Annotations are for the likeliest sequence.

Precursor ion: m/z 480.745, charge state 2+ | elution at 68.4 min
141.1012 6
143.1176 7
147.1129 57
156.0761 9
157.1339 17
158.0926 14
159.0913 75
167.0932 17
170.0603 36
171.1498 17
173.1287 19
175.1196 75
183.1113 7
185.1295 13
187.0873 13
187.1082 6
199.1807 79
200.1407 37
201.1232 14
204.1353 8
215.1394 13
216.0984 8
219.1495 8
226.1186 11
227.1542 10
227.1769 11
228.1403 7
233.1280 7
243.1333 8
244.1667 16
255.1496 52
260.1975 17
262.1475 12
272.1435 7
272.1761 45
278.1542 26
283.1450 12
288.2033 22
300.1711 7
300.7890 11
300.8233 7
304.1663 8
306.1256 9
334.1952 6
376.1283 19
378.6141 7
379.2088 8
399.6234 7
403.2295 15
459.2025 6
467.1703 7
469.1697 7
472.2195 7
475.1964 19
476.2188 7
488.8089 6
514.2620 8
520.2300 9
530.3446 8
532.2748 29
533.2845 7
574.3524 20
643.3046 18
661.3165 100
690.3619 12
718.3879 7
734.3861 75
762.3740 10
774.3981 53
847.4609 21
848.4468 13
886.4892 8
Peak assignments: y1 (175.1196) | y2 (304.1663) | y3 (403.2295) | y4 (532.2748) | y5 (661.3165) | y6 (774.3981) | b2 (300.1711) | y1-17 (158.0926) | y4-18 (514.2620) | y5-18 (643.3046) | a2 (272.1761) | W immonium (159.0913)
Interpretation: WLEEVER, confident
PTMs: none
Molecular formula: C43H65N11O14
Explained intensity: 32%
Cleavages seen: 6 of 6
From protein: Spectrin alpha chain, erythrocytic 1 (Spta1, D4A678)
Residues: 700-706
Neutral mass: 959.475 Da

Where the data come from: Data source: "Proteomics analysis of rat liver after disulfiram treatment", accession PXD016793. Sample from Rattus norvegicus. Conditions of this sample: strain: Sprague-Dawley; material: liver; treatment: none (standard diet alone); dose: 0 mg/kg body weight; medium: standard diet; time: 12 weeks. Digestion: trypsin. Acquisition details: instrument Q Exactive, fragmentation HCD.